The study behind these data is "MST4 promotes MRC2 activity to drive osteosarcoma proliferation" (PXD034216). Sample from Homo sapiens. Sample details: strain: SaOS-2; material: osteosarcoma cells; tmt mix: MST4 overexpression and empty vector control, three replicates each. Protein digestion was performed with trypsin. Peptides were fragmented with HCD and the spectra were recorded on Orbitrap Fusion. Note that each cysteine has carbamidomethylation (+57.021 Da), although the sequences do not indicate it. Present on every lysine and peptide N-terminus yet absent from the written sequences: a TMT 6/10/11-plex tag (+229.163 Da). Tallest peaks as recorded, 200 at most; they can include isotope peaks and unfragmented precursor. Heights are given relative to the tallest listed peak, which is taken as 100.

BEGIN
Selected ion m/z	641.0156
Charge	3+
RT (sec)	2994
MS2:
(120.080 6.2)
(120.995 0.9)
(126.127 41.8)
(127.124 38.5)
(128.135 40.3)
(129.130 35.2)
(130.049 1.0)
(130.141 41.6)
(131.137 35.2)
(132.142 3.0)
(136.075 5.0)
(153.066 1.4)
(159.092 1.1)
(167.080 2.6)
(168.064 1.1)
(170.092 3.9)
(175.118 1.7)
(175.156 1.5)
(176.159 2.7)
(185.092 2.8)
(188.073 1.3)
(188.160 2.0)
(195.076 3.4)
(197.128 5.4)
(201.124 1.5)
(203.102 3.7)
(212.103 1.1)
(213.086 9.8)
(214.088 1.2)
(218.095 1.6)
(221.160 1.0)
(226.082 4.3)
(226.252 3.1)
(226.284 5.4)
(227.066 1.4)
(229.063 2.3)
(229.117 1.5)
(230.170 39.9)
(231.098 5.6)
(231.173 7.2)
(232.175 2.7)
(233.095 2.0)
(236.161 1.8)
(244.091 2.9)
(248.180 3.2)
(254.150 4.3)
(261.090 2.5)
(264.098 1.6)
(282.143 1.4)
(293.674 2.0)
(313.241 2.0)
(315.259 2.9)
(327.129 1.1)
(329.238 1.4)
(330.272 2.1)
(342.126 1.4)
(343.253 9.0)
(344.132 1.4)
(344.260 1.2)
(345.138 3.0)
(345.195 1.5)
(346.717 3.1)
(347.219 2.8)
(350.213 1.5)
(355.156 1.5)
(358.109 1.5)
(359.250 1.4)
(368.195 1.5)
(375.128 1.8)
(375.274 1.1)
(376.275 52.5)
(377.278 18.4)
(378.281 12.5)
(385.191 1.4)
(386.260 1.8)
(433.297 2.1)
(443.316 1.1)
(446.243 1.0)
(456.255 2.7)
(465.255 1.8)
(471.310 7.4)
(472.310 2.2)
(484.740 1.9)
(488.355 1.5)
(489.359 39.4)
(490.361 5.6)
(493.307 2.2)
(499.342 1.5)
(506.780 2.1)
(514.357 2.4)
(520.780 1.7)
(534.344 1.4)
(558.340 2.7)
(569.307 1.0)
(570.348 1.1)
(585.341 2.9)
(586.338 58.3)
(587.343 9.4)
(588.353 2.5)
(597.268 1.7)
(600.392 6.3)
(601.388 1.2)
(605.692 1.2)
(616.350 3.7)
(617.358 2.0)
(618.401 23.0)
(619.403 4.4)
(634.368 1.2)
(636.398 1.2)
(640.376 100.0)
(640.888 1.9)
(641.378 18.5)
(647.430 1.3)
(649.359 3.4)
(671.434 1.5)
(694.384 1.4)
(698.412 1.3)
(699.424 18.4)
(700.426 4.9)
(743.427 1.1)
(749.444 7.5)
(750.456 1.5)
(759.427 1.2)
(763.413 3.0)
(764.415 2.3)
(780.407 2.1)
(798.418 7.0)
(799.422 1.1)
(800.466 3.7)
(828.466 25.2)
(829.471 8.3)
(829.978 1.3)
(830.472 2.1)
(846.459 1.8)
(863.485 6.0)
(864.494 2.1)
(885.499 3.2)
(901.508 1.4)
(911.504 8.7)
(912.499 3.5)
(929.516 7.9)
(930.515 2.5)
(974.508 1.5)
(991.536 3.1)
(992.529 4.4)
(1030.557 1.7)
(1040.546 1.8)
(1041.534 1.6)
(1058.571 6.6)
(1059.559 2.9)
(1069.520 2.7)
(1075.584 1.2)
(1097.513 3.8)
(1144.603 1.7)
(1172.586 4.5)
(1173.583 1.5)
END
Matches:
#1 IQDLETENMELK: 0.99
Molecular formula: C77[13C]8H143N17[15N]2O28S; Calculated mass: 1920.0280 Da; Precursor mass error: -1.6 ppm; Bonds covered: 11 of 11; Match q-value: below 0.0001; From protein: PTB domain-containing engulfment adapter protein 1 (GULP1, Q9UBP9); Taxon: Homo sapiens
Fragment matches:
ion	m/z
reporter ion	126.127
reporter ion	127.124
reporter ion	128.135
reporter ion	129.130
reporter ion	130.141
reporter ion	131.137
reporter ion M+1	132.142
internal DL-28	201.124
internal ET-28	203.102
internal ET-18	213.086
internal ET-18 M+1	214.088
internal DL	229.117
whole tag	230.170
internal ET	231.098
whole tag M+1	231.173
whole tag M+2	232.175
internal ME-28	233.095
internal QD	244.091
internal ME	261.090
a(1)	315.259
internal TEN-18	327.129
b(1)	343.253
internal TEN	345.138
y(1)-17	359.250
y(1)	376.275
y(1) M+1	377.278
a(2)	443.316
b(2)	471.310
b(2) M+1	472.310
y(2)	489.359
y(2) M+1	490.361
a(3)	558.340
b(3)-17	569.307
b(3)	586.338
b(3) M+1	587.343
y(3)-18	600.392
y(3)	618.401
y(3) M+1	619.403
b(4)	699.424
b(4) M+1	700.426
y(4)	749.444
a(5)	800.466
b(5)	828.466
b(5) M+1	829.471
b(5) M+2	830.472
y(5)-17	846.459
y(5)	863.485
y(5) M+1	864.494
b(6)-18	911.504
b(6)-18 M+1	912.499
b(6)	929.516
b(6) M+1	930.515
y(6)-18	974.508
y(6)	992.529
b(7)-18	1040.546
b(7)-17	1041.534
a(8)	1144.603
b(8)	1172.586
b(8) M+1	1173.583